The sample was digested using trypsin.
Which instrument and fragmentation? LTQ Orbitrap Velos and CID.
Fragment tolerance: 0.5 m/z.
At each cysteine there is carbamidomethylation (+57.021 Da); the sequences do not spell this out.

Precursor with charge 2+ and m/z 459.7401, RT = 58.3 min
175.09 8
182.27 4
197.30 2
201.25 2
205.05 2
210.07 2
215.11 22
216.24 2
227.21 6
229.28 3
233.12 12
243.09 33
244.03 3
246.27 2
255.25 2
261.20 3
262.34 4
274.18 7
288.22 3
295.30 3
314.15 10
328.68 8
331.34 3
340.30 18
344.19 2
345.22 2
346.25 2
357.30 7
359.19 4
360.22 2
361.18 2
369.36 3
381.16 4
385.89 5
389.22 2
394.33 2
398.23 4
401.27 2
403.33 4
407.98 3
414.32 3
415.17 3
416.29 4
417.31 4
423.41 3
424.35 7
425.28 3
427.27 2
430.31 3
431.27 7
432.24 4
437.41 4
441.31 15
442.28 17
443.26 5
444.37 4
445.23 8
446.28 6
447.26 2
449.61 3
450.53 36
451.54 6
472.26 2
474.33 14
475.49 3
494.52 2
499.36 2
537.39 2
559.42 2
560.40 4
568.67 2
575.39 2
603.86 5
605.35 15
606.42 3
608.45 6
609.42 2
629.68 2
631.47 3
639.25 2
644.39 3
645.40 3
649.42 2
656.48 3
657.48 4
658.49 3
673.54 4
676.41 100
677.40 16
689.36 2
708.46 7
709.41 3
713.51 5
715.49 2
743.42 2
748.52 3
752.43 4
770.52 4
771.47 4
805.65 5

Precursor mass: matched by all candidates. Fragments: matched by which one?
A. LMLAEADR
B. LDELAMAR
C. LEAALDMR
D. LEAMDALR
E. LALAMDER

Candidate D. The counts of b and y ions that match are 5 for A, 7 for B, 7 for C, 13 for D and 4 for E.

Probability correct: 0.99
Fragment ions: 175.09 [y1] | 288.22 [y2] | 359.19 [y3] | 474.33 [y4] | 605.35 [y5] | 676.41 [y6] | 243.09 [b2] | 314.15 [b3] | 445.23 [b4] | 215.11 [a2] | 450.53 [prec-H2O++] | 475.49 [y4 isotope] | 606.42 [y5 isotope] | 677.40 [y6 isotope]